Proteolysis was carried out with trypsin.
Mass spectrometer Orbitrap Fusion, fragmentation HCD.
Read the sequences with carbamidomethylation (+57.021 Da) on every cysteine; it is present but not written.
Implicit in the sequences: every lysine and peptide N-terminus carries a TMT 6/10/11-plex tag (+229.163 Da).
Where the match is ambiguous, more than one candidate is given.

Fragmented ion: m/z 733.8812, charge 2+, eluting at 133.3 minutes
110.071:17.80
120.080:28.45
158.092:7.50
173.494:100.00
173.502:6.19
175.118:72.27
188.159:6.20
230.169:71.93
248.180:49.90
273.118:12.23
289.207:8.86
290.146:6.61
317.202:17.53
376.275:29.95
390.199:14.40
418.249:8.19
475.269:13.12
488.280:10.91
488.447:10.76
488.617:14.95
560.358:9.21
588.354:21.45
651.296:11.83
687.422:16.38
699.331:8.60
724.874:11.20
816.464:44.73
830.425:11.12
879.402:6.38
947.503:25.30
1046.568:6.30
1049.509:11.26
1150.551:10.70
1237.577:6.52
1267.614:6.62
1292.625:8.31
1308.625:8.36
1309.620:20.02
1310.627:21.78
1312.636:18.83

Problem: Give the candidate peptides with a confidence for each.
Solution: STGIVEMVMDR
Conf.: 0.99

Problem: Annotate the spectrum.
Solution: 175.118: y1; 290.146: y2; 651.296: y5; 879.402: y7; 1049.509: y9; 1150.551: y10; 317.202: b1; 418.249: b2; 475.269: b3; 588.354: b4; 687.422: b5; 816.464: b6; 947.503: b7; 1046.568: b8; 158.092: y1-NH3; 273.118: y2-NH3; 289.207: a1; 560.358: a4; 724.874: precursor-H2O^2+; 230.169: cleaved tag

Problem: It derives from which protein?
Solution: Myomesin 2 (MYOM2, A0A8D1E6J6), residues 1091 to 1101 (shared; other genes: 1).

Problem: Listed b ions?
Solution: b1, b2, b3, b4, b5, b6, b7 and b8.